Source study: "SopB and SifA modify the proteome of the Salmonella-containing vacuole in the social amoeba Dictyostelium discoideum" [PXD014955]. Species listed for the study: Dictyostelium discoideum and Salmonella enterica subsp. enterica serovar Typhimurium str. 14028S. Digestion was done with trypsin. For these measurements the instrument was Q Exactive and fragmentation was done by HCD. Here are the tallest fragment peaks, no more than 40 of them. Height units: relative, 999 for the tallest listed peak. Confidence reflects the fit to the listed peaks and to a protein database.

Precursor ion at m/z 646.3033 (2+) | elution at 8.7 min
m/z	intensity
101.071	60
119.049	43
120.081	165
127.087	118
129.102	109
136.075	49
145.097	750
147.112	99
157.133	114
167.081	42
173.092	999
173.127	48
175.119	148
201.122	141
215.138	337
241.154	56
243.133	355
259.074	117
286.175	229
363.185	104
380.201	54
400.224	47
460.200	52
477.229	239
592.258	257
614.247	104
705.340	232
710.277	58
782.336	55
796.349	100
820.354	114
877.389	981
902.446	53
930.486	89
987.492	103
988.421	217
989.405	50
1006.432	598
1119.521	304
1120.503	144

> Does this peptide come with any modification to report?
No, none to report.

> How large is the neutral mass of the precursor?
Multiplying (m/z − 1.00728) by 2 gives a neutral mass of 1290.592 Da.

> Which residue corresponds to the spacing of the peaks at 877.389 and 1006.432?
The interval measures 129.043 and matches glutamate (E), residue mass 129.043.

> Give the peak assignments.
147.112 -> y1 +K; 363.185 -> y3 +SE; 477.229 -> y4 +N; 592.258 -> y5 +D; 705.340 -> y6 +I; 877.389 -> y8 +GD; 1006.432 -> y9 +E; 1119.521 -> y10 +L; 173.092 -> b2 +TA; 286.175 -> b3 +L; 129.102 -> y1-H2O; 460.200 -> y4-NH3; 988.421 -> y9-H2O; 989.405 -> y9-NH3; 145.097 -> a2; 215.138 -> int LE-CO; 243.133 -> int LE

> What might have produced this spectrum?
{"TALEGDIDNSEK": 0.99}

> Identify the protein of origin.
ATP synthase peripheral stalk subunit OSCP, mitochondrial (atp5po, Q54RA8, Dictyostelium discoideum), residues 125 to 136.

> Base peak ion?
Identity of m/z 173.092: b2 - the first 2 residues (TA), charge 1+.

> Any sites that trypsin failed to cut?
None present.

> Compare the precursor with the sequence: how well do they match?
The calculated value is m/z 646.3042, and the resulting error is -1.5 ppm.